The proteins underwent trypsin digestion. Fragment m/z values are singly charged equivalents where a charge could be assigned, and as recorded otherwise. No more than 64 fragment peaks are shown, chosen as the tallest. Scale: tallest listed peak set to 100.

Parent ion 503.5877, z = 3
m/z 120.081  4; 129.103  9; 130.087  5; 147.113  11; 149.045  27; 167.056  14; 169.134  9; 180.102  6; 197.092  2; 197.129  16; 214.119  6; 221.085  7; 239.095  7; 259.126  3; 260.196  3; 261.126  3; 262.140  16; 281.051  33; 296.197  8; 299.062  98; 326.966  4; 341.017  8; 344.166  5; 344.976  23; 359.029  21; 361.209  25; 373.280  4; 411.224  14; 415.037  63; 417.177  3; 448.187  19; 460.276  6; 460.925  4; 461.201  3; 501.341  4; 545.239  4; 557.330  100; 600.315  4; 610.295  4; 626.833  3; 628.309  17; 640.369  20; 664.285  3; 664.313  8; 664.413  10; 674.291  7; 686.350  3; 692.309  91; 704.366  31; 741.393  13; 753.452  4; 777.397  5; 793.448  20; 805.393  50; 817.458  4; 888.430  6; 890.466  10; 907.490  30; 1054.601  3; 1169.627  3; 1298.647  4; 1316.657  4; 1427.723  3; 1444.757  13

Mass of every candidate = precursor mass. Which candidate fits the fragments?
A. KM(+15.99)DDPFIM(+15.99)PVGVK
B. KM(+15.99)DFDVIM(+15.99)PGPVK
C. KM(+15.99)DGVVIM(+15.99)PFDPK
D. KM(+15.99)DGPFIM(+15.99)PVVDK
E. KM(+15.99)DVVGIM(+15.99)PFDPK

Result: D, KM(+15.99)DGPFIM(+15.99)PVVDK.

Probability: 99%
Marked peaks: 147.11 is y1+; 262.14 is y2+; 361.21 is y3+; 460.28 is y4+; 557.33 is y5+; 704.37 is y6+; 817.46 is y7+; 448.19 is b4+; 545.24 is b5+; 692.31 is b6+; 805.39 is b7+; 129.10 is y1-H2O+; 130.09 is y1-NH3+; 640.37 is y6-CH4SO+; 686.35 is y6-H2O+; 753.45 is y7-CH4SO+; 1054.60 is y10-CH4SO+; 1169.63 is y11-CH4SO+; 1316.66 is y12-CH4SO+; 628.31 is b6-CH4SO+; 741.39 is b7-CH4SO+; 888.43 is b8-CH4SO+; 1298.65 is b12-CH4SO+; 664.31 is a6+; 777.40 is a7+; 296.20 is int(PVV); 344.17 is int(M(+15.99)PV); 411.22 is int(PVVD); 417.18 is int(DGPF); 120.08 is immonium F